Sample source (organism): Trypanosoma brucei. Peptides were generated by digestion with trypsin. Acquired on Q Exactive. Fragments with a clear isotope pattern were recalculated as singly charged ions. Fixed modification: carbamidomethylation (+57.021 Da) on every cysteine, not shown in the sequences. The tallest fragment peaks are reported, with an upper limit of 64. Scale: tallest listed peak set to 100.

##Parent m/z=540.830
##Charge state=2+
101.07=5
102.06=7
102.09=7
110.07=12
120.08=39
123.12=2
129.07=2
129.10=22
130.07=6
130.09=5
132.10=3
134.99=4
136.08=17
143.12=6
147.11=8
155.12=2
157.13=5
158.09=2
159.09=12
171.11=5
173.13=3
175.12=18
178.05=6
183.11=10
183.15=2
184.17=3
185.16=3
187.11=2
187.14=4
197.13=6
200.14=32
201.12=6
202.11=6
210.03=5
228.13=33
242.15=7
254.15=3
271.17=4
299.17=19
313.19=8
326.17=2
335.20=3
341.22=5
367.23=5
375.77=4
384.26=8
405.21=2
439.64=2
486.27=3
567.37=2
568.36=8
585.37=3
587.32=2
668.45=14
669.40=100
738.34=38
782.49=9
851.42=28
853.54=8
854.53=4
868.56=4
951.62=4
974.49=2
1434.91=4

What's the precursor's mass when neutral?
Computed: 1079.645 Da. Method: (m/z − 1.00728) × 2.

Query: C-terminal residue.
That is arginine (R).

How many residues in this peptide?
11 residues.

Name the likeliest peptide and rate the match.
GAVALPGVLQR
Probability correct: 99%

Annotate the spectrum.
669.40 is y6; 228.13 is b3; 200.14 is a3; 299.17 is b4; 175.12 is y1; 782.49 is y7; 242.15 is internal-AVA; 367.23 is internal-LPGV; 101.07 is a2; 341.22 is internal-VLQ; 335.20 is y6²⁺; 158.09 is y1-NH3; 129.07 is b2